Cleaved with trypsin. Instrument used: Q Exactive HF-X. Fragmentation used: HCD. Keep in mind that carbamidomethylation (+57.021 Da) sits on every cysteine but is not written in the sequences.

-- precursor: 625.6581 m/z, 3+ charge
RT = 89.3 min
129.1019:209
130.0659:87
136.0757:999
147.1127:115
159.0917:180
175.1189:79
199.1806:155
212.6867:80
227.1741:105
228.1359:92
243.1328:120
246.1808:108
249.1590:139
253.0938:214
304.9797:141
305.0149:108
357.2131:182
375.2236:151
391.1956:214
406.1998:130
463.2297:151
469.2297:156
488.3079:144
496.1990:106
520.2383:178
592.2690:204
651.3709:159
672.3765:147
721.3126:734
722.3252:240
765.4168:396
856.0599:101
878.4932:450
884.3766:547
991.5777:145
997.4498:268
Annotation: 147.1127 y1 +K | 246.1808 y2 +V | 375.2236 y3 +E | 488.3079 y4 +I | 651.3709 y5 +Y | 765.4168 y6 +N | 878.4932 y7 +I | 991.5777 y8 +I | 253.0938 b2 +HD | 463.2297 b4 +PI | 592.2690 b5 +E | 721.3126 b6 +E | 884.3766 b7 +Y | 997.4498 b8 +I | 129.1019 y1-H2O | 357.2131 y3-H2O | 199.1806 II-CO internal | 227.1741 II internal | 228.1359 IN internal | 243.1328 IE internal | 391.1956 INY internal | 406.1998 EYI internal | 469.2297 PIEE internal | 520.2383 NYIE internal | 136.0757 Y immonium
Candidate: HDPIEEYIINYIEVK 0.99
Molecular formula: C87H131N19O27
Calculated monoisotopic mass: 1873.9462 Da
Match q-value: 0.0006